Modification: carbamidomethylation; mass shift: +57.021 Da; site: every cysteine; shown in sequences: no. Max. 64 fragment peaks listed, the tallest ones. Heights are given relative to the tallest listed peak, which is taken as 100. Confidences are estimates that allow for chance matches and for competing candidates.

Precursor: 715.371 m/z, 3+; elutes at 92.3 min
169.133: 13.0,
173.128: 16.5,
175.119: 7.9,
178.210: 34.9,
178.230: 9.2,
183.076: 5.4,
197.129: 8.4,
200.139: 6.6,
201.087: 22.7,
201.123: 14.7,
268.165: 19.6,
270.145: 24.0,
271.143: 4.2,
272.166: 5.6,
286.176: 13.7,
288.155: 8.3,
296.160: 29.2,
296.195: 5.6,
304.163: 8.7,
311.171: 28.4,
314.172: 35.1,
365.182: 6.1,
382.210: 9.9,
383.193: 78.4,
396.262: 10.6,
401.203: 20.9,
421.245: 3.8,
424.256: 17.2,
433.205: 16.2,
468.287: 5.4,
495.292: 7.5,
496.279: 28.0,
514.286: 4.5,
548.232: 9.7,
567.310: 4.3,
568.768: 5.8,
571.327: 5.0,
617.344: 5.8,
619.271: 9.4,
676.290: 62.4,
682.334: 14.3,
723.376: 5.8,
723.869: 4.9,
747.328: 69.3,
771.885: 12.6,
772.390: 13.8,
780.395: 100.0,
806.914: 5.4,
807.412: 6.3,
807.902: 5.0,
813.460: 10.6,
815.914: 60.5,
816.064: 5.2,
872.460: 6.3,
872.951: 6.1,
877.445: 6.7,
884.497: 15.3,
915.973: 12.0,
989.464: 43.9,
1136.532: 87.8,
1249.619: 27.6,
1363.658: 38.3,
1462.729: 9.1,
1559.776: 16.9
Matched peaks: 175.119 y1; 304.163 y2; 433.205 y3; 548.232 y4; 619.271 y5; 676.290 y6; 747.328 y7; 989.464 y8; 1136.532 y9; 568.768 y9 2+; 1249.619 y10; 1363.658 y11; 682.334 y11 2+; 1462.729 y12; 1559.776 y13; 780.395 y13 2+; 815.914 y14 2+; 872.460 y15 2+; 915.973 y16 2+; 201.087 b2; 314.172 b3; 401.203 b4; 514.286 b5; 771.885 y13-NH3 2+; 806.914 y14-H2O 2+; 183.076 b2-H2O; 296.160 b3-H2O; 383.193 b4-H2O; 496.279 b5-H2O; 567.310 b6-H2O; 286.176 a3; 169.133 internal PV-CO; 173.128 internal SL-CO; 197.129 internal PV; 201.123 internal SL; 268.165 internal APV; 270.145 internal SLS-H2O; 288.155 internal SLS; 311.171 internal PVN; 382.210 internal APVN; 424.256 internal PVNI; 571.327 internal PVNIF; 617.344 internal NIFK[GG]; 813.460 internal PVNIFK[GG]; 772.390 y13-NH3 2+ M+1; 807.412 y14-H2O 2+ M+1
Interpretation: [Acetyl]-ASLSLAPVNIFK[GG]AGADEER
Est. probability: 99%
Elemental formula: C93H150N26O32
Bond coverage: 17 of 18
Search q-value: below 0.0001
Source protein: T-complex protein 1 subunit beta (CCT2, P78371)
Location: 2-20
Measured neutral mass: 2143.091 Da
Residues whose order the peaks leave open: A1-S2

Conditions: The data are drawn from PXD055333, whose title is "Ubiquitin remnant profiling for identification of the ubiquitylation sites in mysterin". In terms of species, the sample is from Homo sapiens. Sample conditions: strain: HEK293T; material: cells; genotype: mysterin ATPase mutant (K2426A/K2775A) overexpression; extract: K-ε-GG ubiquitin remnant peptide enrichment. The digesting enzyme was trypsin. Instrument: Orbitrap Fusion Lumos (fragmentation by HCD).